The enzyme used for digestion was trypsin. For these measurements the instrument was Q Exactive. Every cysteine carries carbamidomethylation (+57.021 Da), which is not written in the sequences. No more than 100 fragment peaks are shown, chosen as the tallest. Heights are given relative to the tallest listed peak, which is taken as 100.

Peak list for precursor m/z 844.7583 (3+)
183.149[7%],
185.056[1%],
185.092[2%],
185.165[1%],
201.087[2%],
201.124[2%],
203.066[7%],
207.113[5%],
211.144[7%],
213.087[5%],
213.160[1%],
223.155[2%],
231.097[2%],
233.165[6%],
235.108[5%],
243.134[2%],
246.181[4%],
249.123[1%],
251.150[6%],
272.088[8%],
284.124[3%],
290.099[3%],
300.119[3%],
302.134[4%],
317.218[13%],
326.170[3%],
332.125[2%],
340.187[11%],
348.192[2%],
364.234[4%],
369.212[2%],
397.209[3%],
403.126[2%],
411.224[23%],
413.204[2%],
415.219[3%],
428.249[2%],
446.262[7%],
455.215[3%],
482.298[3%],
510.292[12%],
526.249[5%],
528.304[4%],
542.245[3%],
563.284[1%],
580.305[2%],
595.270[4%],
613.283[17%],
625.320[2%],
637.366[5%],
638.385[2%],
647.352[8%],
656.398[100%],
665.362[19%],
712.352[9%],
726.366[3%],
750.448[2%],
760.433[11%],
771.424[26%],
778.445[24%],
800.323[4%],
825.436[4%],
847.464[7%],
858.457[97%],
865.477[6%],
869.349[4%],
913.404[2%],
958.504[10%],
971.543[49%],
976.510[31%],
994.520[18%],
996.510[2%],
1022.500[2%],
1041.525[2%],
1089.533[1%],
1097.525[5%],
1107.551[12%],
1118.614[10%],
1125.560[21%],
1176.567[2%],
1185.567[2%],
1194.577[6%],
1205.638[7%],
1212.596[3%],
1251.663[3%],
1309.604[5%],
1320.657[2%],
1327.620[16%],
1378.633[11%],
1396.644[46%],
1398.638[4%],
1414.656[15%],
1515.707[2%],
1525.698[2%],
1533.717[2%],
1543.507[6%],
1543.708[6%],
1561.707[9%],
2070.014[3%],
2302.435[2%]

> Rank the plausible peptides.
#1 ETALLHISEMSDSFISDPLEAVK [0.99]

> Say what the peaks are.
183.149 → internal PL-CO
185.056 → internal SD-H2O
201.087 → internal EA
201.124 → internal IS
203.066 → internal SD
207.113 → internal SF-CO
211.144 → internal PL
213.087 → b(2)-H2O
223.155 → internal LH-CO
231.097 → b(2)
235.108 → internal SF
243.134 → internal LE
246.181 → y(2)
251.150 → internal LH
272.088 → internal SDS-H2O
284.124 → b(3)-H2O
290.099 → internal SDS
300.119 → internal SDP
302.134 → b(3)
317.218 → y(3)
326.170 → internal DPL
340.187 → internal PLE
348.192 → internal SFI
364.234 → internal LLH
397.209 → b(4)-H2O
411.224 → internal PLEA
413.204 → internal ISDP
415.219 → b(4)
428.249 → y(4)-H2O
446.262 → y(4)
455.215 → internal DPLE
510.292 → b(5)-H2O
528.304 → b(5)
563.284 → b(10)^2
637.366 → a(6)
638.385 → y(6)-H2O
647.352 → b(6)-H2O
656.398 → y(6)
665.362 → b(6)
750.448 → a(7)
760.433 → b(7)-H2O
771.424 → y(7)
778.445 → b(7)
847.464 → b(8)-H2O
858.457 → y(8)
865.477 → b(8)
971.543 → y(9)
976.510 → b(9)-H2O
994.520 → b(9)
1107.551 → b(10)-H2O
1118.614 → y(10)
1125.560 → b(10)
1194.577 → b(11)-H2O
1205.638 → y(11)
1212.596 → b(11)
1309.604 → b(12)-H2O
1320.657 → y(12)
1327.620 → b(12)
1396.644 → b(13)-H2O
1414.656 → b(13)
1533.717 → a(14)
1543.708 → b(14)-H2O
1561.707 → b(14)

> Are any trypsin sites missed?
There are none.

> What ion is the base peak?
At m/z 656.398 the ion is y(6), which denotes the last 6 residues (PLEAVK), charge 1+.